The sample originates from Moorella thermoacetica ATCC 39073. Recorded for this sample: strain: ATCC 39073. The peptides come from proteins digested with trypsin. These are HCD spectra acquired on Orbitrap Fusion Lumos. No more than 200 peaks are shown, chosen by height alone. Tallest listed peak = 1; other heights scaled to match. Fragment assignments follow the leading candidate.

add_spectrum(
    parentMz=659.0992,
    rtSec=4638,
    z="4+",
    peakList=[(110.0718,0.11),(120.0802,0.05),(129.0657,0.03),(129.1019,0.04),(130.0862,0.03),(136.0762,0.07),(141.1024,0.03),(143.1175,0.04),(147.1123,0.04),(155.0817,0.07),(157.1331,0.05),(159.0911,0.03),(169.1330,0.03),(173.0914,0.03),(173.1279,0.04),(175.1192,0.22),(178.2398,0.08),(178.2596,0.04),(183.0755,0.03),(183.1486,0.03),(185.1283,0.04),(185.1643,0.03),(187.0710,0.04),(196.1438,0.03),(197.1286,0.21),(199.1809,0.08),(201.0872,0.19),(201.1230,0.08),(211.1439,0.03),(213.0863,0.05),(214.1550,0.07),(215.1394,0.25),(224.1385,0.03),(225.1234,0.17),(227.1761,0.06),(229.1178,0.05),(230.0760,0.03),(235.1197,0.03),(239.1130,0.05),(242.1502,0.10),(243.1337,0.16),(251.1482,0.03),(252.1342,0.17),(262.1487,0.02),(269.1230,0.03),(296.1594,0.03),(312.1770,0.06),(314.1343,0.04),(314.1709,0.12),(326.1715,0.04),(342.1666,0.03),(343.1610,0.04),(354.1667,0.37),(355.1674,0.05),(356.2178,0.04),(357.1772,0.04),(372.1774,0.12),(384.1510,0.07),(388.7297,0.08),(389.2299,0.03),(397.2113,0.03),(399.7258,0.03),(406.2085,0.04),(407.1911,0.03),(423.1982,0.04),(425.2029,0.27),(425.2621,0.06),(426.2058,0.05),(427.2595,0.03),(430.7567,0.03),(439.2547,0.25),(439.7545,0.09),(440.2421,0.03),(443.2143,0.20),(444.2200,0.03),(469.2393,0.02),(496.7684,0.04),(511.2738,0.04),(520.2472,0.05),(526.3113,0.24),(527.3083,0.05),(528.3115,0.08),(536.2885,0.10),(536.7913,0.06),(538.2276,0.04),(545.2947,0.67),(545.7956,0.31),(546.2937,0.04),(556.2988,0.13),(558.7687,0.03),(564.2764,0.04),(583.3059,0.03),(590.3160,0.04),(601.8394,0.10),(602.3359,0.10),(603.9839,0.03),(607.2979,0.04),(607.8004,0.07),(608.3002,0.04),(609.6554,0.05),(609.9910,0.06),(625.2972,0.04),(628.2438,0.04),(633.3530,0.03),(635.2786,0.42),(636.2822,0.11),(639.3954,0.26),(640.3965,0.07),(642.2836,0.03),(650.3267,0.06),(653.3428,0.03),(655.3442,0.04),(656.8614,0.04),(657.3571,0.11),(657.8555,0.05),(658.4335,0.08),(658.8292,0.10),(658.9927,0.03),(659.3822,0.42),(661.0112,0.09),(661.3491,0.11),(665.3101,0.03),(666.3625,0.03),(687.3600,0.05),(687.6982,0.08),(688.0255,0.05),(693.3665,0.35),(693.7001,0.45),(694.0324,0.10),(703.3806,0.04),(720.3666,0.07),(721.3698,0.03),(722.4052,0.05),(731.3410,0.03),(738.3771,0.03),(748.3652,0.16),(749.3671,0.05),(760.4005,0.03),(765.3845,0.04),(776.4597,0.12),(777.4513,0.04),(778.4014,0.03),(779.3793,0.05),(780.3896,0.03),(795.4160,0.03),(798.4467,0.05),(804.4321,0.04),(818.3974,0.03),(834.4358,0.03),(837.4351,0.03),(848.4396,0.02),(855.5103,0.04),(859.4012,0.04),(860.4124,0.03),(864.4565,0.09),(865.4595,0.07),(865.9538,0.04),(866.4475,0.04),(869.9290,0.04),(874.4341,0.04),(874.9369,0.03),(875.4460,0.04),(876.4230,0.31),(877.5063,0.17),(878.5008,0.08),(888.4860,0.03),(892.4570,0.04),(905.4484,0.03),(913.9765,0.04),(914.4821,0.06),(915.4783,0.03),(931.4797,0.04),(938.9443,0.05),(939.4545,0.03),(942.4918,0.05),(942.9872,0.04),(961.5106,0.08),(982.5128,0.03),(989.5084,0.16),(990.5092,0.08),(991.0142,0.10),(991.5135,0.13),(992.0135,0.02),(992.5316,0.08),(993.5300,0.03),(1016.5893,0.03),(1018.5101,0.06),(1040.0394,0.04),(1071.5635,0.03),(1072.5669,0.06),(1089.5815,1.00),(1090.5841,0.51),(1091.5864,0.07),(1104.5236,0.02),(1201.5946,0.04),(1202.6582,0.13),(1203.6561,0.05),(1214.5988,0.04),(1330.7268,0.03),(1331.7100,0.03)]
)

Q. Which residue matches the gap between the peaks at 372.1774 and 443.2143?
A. Peak-to-peak difference 71.0369; matches alanine (A), residue mass 71.0371.

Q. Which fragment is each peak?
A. 175.1192 y1 +R; 312.1770 y2 +H; 425.2621 y3 +L; 526.3113 y4 +T; 639.3954 y5 +L; 776.4597 y6 +H; 388.7297 y6 2+; 877.5063 y7 +T; 439.2547 y7 2+; 992.5316 y8 +D; 496.7684 y8 2+; 1089.5815 y9 +P; 545.2947 y9 2+; 1202.6582 y10 +I; 601.8394 y10 2+; 1330.7268 y11 +Q; 722.4052 y12 2+ +L; 913.9765 y16 2+; 609.6554 y16 3+; 942.4918 y17 2+ +G; 661.0112 y18 3+ +P; 693.3665 y19 3+ +P; 243.1337 b2 +EL; 372.1774 b3 +E; 443.2143 b4 +A; 556.2988 b5 +L; 961.5106 b10; 1071.5635 y9-H2O; 536.2885 y9-H2O 2+; 656.8614 y11-H2O 2+; 657.3571 y11-NH3 2+; 982.5128 y18-NH3 2+; 225.1234 b2-H2O; 354.1667 b3-H2O; 425.2029 b4-H2O; 215.1394 a2; 155.0817 PG internal; 157.1331 AL-CO internal; 173.0914 EA-CO internal; 183.0755 EA-H2O internal; 183.1486 LP-CO internal; 185.1283 AL internal; 201.0872 EA internal; 201.1230 DL-CO internal; 211.1439 LP internal; 213.0863 PD internal; 214.1550 LQ-CO internal; 229.1178 DL internal; 230.0760 ND internal; 239.1130 TH internal; 242.1502 LQ internal; 252.1342 PPG internal; 269.1230 PGN internal; 296.1594 LEA-H2O internal; 314.1343 PDT internal; 314.1709 LEA internal; 326.1715 IPD internal; 343.1610 NDL internal; 357.1772 DLQ internal; 384.1510 PGND internal; 406.2085 PPGPG internal; 423.1982 PGPGN internal; 427.2595 LEAL internal; 538.2276 PGPGND internal; 564.2764 PDTHL internal; 625.2972 PGNDLQ internal; 110.0718 imm H; 355.1674 b3-H2O isotope; 389.2299 y6 2+ isotope; 426.2058 b4-H2O isotope; 439.7545 y7 2+ isotope; 444.2200 b4 isotope; 536.7913 y9-H2O 2+ isotope; 545.7956 y9 2+ isotope; 546.2937 y9 2+ 2nd isotope; 602.3359 y10 2+ isotope; 609.9910 y16 3+ isotope; 640.3965 y5 isotope; 657.8555 y11-NH3 2+ isotope; 661.3491 y18 3+ isotope; 693.7001 y19 3+ isotope; 694.0324 y19 3+ 2nd isotope; 914.4821 y16 2+ isotope; 942.9872 y17 2+ isotope; 993.5300 y8 isotope; 1090.5841 y9 isotope; 1091.5864 y9 2nd isotope; 1203.6561 y10 isotope

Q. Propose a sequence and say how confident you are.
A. ELEALPPGPGNDLQIPDTHLTLHR
Probability: 0.99
Lower-ranked matches: none

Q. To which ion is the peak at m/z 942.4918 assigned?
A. m/z 942.4918: y17 2+, the last 17 residues (GPGNDLQIPDTHLTLHR), charge 2+.

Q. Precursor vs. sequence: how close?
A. Since the calculated m/z is 659.0975, the error works out to +2.6 ppm.

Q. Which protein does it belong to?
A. Anthranilate synthase component 1 (trpE, Q2RIT4), residues 130 to 153 (not unique: other genes encoding it, 1).

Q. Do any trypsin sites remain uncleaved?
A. None present.